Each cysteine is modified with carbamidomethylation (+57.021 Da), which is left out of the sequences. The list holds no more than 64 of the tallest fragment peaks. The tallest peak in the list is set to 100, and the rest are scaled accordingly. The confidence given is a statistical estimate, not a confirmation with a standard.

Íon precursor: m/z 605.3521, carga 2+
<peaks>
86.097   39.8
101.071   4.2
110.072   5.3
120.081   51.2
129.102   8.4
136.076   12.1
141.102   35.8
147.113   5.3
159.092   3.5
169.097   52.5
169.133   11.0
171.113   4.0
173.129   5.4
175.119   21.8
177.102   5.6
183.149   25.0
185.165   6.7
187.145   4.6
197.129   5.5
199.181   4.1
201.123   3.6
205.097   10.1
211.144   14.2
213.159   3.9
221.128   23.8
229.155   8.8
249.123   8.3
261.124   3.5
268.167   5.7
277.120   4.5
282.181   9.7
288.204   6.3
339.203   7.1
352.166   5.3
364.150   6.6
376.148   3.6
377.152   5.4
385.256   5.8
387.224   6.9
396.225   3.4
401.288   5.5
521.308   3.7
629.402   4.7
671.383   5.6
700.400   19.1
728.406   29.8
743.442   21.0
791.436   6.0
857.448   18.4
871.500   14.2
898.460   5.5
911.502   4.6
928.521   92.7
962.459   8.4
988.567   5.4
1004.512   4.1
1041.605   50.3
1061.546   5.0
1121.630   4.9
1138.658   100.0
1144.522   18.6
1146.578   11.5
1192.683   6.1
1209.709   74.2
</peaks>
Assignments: imm L/I = 86.097 | imm Q = 101.071 | a2 = 141.102 | b2 = 169.097 | internal LG = 171.113 | y1 = 175.119 | internal PL-28 = 183.149 | internal VL-28 = 185.165 | internal PL = 211.144 | internal VL = 213.159 | internal PLG = 268.167 | b3 = 282.181 | y2 = 288.204 | b4 = 339.203 | internal PLGQ = 396.225 | y3 = 401.288 | y9^2+ = 521.308 | y5 = 629.402 | y6 = 743.442 | y7 = 871.500 | y8-17 = 911.502 | y8 = 928.521 | y9 = 1041.605 | y10-17 = 1121.630 | y10 = 1138.658
Leading candidate: APLGQNT[Formyl]VLLR
Certainty: fairly confident
Elemental formula: C53H92N16O16; Calculated mass: 1208.6877 Da; Precursor error: +1.6 ppm; Matched intensity: 55%; Cleavages seen: 9 of 10; Precursor neutral mass: 1208.690 Da; Stretches of unproven order: T7-V8

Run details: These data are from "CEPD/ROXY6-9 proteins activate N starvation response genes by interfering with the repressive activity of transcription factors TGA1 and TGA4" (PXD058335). Material from Arabidopsis thaliana was analysed. Sample conditions: strain: Col-0; material: root; treatment: biotin 150 µM, 1 h; extract: streptavidin pull-down of biotinylated proteins. Protein digestion was performed with trypsin. The instrument in this experiment was Q Exactive HF. Fragments with a clear isotope pattern were recalculated as singly charged ions.